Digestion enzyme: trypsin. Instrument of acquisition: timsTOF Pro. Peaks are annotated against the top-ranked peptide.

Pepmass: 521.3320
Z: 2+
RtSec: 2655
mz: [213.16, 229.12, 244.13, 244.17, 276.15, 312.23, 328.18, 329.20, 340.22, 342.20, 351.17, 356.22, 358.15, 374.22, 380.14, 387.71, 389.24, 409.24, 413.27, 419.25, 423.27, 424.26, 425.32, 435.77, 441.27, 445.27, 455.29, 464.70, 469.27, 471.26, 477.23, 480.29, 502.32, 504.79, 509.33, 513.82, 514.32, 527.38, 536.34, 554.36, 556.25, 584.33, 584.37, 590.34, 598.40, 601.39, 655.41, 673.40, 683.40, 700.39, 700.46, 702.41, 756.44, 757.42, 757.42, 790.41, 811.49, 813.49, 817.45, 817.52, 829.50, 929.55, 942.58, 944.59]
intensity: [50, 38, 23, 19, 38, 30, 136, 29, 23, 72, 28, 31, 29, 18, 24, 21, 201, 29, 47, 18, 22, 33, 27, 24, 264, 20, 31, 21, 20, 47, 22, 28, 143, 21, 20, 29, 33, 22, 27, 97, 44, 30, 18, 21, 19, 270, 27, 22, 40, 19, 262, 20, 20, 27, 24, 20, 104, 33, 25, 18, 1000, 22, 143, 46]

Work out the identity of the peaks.
276.15: y2, 389.24: y3, 502.32: y4, 601.39: y5, 700.46: y6, 829.50: y7, 942.58: y8, 213.16: b2, 342.20: b3, 441.27: b4, 584.37: y5-NH3, 811.49: y7-H2O, 423.27: b4-H2O, 413.27: a4, 229.12: internal EV, 312.23: internal VVL, 328.18: internal EVV, 356.22: internal LIE, 455.29: internal VLIE

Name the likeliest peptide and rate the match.
1. VIEVVLIEK: 0.99

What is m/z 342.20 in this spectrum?
The signal at m/z 342.20 is annotated b3: the first 3 residues (VIE), charge 1+.

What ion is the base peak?
m/z 829.50 is y7: the last 7 residues (EVVLIEK), charge 1+.

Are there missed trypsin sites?
None.

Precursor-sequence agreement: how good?
Taking 521.3314 as the calculated m/z, the error equals +1.2 ppm.